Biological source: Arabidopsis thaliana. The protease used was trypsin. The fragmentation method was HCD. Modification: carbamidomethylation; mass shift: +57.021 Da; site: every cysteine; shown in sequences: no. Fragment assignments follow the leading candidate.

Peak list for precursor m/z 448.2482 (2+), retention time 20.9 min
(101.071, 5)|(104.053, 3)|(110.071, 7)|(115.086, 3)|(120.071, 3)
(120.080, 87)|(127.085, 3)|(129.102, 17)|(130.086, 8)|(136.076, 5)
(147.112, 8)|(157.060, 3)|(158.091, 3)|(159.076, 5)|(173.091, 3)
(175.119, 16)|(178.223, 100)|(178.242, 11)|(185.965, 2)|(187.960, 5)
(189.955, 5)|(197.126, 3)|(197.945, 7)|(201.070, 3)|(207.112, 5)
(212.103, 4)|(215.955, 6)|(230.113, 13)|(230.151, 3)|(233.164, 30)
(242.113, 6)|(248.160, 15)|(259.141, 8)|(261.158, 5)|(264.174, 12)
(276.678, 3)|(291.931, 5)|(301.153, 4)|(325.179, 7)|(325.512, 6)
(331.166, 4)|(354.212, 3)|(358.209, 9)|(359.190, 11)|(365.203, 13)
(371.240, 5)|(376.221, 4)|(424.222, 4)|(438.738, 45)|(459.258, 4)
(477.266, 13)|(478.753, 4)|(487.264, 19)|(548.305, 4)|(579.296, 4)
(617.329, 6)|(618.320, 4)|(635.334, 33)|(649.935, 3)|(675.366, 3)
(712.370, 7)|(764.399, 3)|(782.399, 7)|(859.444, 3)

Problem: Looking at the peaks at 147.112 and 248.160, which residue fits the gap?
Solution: The separation is 101.048, consistent with threonine (T) at residue mass 101.048.

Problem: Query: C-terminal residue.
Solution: Lysine, K.

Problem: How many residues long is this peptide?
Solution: A total of 8 residues.

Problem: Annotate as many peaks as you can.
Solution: immonium Q 101.07; immonium F 120.08; y1-H2O 129.10; y1-NH3 130.09; y1 147.11; y2-H2O 230.15; a2 233.16; y2 248.16; b2 261.16; int ATQ 301.15; y3-H2O 358.21; y3-NH3 359.19; y3 376.22; y4-H2O 459.26; y4 477.27; y5 548.31; y6-H2O 617.33; y6 635.33; y7-H2O 764.40; y7 782.40

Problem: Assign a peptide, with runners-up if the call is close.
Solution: LFSATQTK, probability 0.99

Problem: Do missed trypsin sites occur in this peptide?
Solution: The peptide contains none.

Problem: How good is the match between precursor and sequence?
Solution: The error is +0.9 ppm relative to the theoretical m/z of 448.2478.

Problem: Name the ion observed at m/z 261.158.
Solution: The m/z 261.158 peak is b2, meaning the first 2 residues (LF), charge 1+.